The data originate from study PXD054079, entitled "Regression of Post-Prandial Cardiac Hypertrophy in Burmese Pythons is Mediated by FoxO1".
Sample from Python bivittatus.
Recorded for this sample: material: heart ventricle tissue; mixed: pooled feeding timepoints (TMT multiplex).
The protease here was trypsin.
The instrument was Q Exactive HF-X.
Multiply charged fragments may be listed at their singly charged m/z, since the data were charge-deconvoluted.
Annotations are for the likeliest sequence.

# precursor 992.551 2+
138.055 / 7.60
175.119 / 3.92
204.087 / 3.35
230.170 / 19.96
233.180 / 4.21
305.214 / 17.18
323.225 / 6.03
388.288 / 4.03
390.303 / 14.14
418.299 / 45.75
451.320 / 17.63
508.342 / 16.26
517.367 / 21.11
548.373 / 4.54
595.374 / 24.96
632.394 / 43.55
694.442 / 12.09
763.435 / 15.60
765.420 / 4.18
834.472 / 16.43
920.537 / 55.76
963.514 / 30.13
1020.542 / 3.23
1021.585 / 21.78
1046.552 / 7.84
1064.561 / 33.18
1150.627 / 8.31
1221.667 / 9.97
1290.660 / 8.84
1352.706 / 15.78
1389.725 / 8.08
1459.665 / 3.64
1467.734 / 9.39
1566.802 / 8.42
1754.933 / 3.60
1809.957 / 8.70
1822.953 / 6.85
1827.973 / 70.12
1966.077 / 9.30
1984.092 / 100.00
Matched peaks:
305.214 tag ion
390.303 a1
418.299 b1
451.320 y1
508.342 y2
517.367 b2
595.374 y3
632.394 b3
694.442 y4
763.435 b4
834.472 b5
920.537 y6
963.514 b6
1021.585 y7
1046.552 b7-H2O
1064.561 b7
1150.627 y8
1221.667 y9
1290.660 b9
1352.706 y10
1389.725 b10
1467.734 y11
1566.802 y12
1984.092 precursor
Candidate: [TMTpro]-LVDMAETPEVSGK[TMTpro]
Conf.: 99%
Modified residues: a TMTpro tag on the N-terminus and a TMTpro tag on K13
Formula: C74[13C]14H148N16[15N]4O28S
Matched intensity: 77%
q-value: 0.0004
From protein: Dehydrogenase/reductase SDR family member 1 (DHRS1, A0A9F5J3D4)
Protein positions: 224-236
Protein's organism: Python bivittatus
Observed mass: 1983.087 Da
Residues whose order the peaks leave open: P8-E9